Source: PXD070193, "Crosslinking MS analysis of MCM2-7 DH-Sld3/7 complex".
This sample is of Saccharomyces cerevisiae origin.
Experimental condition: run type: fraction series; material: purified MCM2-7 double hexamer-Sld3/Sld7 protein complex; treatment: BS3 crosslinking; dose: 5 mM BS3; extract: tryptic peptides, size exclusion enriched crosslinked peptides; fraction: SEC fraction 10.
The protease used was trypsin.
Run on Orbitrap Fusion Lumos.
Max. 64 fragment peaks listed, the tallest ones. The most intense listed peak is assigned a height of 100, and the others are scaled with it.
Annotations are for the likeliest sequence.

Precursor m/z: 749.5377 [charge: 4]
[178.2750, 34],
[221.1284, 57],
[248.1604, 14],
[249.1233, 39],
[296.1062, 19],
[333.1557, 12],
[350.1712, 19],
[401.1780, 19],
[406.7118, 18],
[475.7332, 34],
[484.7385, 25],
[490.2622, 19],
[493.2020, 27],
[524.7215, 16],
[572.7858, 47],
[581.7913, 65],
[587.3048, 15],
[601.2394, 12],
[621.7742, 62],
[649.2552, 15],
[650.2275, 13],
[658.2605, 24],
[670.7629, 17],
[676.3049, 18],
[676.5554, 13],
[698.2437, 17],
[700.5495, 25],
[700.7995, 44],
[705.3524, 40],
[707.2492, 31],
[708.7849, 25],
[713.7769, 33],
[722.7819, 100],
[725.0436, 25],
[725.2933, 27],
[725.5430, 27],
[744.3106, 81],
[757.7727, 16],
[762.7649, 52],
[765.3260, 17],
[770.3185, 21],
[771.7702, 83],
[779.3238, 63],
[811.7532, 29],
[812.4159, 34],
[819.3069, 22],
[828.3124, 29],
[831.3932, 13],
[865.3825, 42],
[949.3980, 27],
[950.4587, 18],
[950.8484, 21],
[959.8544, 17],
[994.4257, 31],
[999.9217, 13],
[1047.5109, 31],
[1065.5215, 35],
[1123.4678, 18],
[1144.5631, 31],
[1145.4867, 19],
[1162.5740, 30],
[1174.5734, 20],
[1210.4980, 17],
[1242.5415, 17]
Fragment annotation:
587.3048 → y4+
812.4159 → y6+ +PQ
406.7118 → y6++
670.7629 → y10++
401.1780 → b6++
650.2275 → b10++
707.2492 → b11++ +N
771.7702 → b12++ +E
828.3124 → b13++ +L
524.7215 → y8-H3PO4++
1145.4867 → y9-H3PO4+
1242.5415 → y10-H3PO4+
621.7742 → y10-H3PO4++
493.2020 → b8-H3PO4++
601.2394 → b10-H3PO4++
658.2605 → b11-H3PO4++
698.2437 → b11-H2O++
722.7819 → b12-H3PO4++
762.7649 → b12-H2O++
779.3238 → b13-H3PO4++
819.3069 → b13-H2O++
725.0436 → precursor-H3PO4++++
725.2933 → precursor-H3PO4++++ isotope
725.5430 → precursor-H3PO4++++ 2nd isotope
Top candidate: RREEDDS[Phospho]DSENELPPS[Phospho]S[Phospho]PQQHFR [likely] / RREEDDSDS[Phospho]ENELPPS[Phospho]S[Phospho]PQQHFR [long shot]
Protein match: DNA replication licensing factor MCM2 (MCM2, P29469); Residues: 8-30